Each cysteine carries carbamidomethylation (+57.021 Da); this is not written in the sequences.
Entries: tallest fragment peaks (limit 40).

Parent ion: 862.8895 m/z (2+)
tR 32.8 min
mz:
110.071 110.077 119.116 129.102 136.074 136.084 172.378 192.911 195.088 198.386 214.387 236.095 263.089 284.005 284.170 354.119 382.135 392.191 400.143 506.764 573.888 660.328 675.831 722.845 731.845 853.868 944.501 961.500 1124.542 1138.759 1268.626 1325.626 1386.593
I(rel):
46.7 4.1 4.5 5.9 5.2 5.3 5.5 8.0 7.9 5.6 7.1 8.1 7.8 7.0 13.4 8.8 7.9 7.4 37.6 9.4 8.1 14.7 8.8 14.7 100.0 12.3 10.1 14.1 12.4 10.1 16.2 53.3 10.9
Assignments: {"immonium H": 110.071, "y1-H2O": 129.102, "immonium Y": 136.074, "int HG": 195.088, "b2": 263.089, "y2": 284.170, "b3-H2O": 382.135, "b3": 400.143, "y6": 660.328, "y14-H2O++": 722.845, "y14++": 731.845, "precursor-H2O++": 853.868, "y9": 961.500, "y10": 1124.542, "y12": 1268.626, "y13": 1325.626}
Candidates, best first:
- MMHGGSYSLTTSSTHK (0.90)
Chemical formula: C71H113N21O25S2
Monoisotopic mass: 1723.7658 Da
Precursor mass error: -0.8 ppm
Share of listed intensity explained: 74%
Protein match: Ras-related protein Rab-40B (RAB40B, Q12829)
Position in protein: 235-250
Protein's organism: Homo sapiens
Observed mass: 1723.764 Da

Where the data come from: Biological source: Homo sapiens. For digestion, trypsin was used. Fragmentation method: HCD.